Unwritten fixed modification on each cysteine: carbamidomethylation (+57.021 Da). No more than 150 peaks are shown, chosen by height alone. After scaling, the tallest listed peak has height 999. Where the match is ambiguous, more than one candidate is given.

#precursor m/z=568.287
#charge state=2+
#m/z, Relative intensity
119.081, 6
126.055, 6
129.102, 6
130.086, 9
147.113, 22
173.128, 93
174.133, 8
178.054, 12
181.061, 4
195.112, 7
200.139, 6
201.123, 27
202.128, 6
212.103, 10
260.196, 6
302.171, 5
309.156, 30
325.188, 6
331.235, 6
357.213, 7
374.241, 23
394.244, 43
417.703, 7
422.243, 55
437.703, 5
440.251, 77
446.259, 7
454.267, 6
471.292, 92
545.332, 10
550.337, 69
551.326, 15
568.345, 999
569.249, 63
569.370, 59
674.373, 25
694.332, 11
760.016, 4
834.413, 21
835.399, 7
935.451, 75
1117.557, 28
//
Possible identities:
#1 SLTCEVDALK (99%)
Chemical formula: C47H82N12O18S; Theoretical neutral mass: 1134.5591 Da; Matched intensity: 17%; Cleavages seen: 8 of 9; Protein: Vimentin (VIM, P08670); Protein positions: 325-334; Species: Homo sapiens; Observed mass: 1134.559 Da; Stretches of unproven order: S1-L2
Assigned peaks:
- y1, 147.113
- y2, 260.196
- y3, 331.235
- y4, 446.259
- y5, 545.332
- y6, 674.373
- y7, 834.413
- y7^2, 417.703
- y8, 935.451
- b2, 201.123
- b3, 302.171
- y1-H2O, 129.102
- y1-NH3, 130.086
- a2, 173.128
- a2+i, 174.133
- b2+i, 202.128

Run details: Taxonomy: Homo sapiens. The study asks how the ubiquitin ligase adaptor SPOP modifies ZMYND8 in clear cell renal cell carcinoma and drives mTOR inhibitor resistance. For this dataset, tagged ZMYND8 was co-expressed with ubiquitin and SPOP in 293T cells and immunopurified (anti-HA or anti-Flag) to map ubiquitination sites. Conditions of this sample: strain: HEK293T; material: cell lysate immunoprecipitate; genotype: overexpression of tagged ZMYND8, ubiquitin and SPOP. The enzyme used for digestion was trypsin. The measurements were made on LTQ Orbitrap Elite. Fragments with a clear isotope pattern were recalculated as singly charged ions.